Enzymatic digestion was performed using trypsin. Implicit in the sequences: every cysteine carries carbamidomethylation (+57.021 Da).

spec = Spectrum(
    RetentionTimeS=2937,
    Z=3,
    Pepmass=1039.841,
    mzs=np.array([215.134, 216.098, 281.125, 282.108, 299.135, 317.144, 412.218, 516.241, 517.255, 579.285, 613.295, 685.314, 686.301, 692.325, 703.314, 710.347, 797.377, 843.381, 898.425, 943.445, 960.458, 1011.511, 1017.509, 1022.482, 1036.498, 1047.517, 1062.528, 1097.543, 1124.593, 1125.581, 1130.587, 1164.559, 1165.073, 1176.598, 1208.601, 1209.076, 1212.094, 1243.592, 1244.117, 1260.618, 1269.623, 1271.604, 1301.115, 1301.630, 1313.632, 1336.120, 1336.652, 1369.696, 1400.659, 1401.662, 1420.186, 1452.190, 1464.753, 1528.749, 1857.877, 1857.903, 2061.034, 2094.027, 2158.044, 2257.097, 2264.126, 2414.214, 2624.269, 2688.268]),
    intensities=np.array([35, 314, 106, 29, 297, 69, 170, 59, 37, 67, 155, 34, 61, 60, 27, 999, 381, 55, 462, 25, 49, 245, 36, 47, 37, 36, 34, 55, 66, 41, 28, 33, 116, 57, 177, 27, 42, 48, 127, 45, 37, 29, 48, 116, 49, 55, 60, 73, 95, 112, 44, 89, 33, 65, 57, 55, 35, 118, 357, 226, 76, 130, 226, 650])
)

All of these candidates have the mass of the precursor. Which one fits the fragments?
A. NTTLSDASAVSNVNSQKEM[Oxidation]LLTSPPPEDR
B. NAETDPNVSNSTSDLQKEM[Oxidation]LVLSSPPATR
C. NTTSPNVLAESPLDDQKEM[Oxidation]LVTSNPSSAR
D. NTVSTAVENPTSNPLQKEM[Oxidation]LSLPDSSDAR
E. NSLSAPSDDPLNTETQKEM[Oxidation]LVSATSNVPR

A fits best. b and y ions with a match: 23 for A, 0 for B, 4 for C, 1 for D and 0 for E.

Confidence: confident, 99%
Fragment matches: 516.241 (y_4) | 613.295 (y_5) | 710.347 (y_6) | 797.377 (y_7) | 898.425 (y_8) | 1011.511 (y_9) | 1124.593 (y_10) | 1400.659 (y_12) | 1528.749 (y_13) | 1857.903 (y_16) | 2158.044 (y_19) | 2257.097 (y_20) | 1164.559 (y_21^2) | 1243.592 (y_23^2) | 1301.115 (y_24^2) | 2688.268 (y_25) | 216.098 (b_2) | 317.144 (b_3) | 517.255 (b_5) | 703.314 (b_7) | 960.458 (b_10) | 1260.618 (b_13) | 1301.630 (b_25^2) | 692.325 (y_6-H2O) | 2094.027 (y_19-CH4SO) | 2624.269 (y_25-CH4SO) | 1336.120 (y_25-NH3^2) | 299.135 (b_3-H2O) | 412.218 (b_4-H2O) | 685.314 (b_7-H2O) | 686.301 (b_7-NH3) | 843.381 (b_9-H2O) | 943.445 (b_10-NH3) | 1244.117 (b_24-H2O^2) | 1401.662 (y_12+i)